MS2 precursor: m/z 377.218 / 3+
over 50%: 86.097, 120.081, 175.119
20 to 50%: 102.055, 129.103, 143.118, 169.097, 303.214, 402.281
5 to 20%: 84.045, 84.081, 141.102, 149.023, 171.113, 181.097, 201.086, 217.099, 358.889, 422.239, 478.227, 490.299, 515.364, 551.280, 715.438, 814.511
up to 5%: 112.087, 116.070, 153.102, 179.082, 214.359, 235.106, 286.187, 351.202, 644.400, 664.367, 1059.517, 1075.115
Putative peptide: M[Oxidation]PAVAELVKR (prob. 99%)
Mods: oxidation on M1 | Chemical formula: C49H88N14O14S | Share of listed intensity explained: 76% | Bond coverage: 7 of 9 | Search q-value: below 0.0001 | Observed mass: 1128.632 Da | Order taken from the database: M1-A3
Explained peaks: 84.045: imm. E-H2O | 84.081: imm. K-NH3 | 86.097: imm. L/I | 102.055: imm. E | 112.087: imm. R-NH3 | 141.102: internal PA-CO | 143.118: internal AV-CO | 169.097: internal PA | 171.113: internal AV | 175.119: y_1 | 181.097: b_2-CH4SO | 201.086: internal AE | 217.099: a_2 | 286.187: y_2-NH3 | 303.214: y_2 | 351.202: b_4-CH4SO | 402.281: y_3 | 422.239: b_5-CH4SO | 515.364: y_4 | 551.280: b_6-CH4SO | 644.400: y_5 | 664.367: b_7-CH4SO | 715.438: y_6 | 814.511: y_7

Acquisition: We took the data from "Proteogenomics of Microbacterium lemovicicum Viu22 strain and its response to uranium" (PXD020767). The material is from Microbacterium sp. LEw-1055. Proteins separated by SDS-PAGE, bands sliced and digested with trypsin; peptides analysed by nanoLC-MS/MS on a Q Exactive HF with a 180-min gradient. Recorded for this sample: strain: Viu22. Digestion was done with trypsin. Recorded on Q Exactive HF.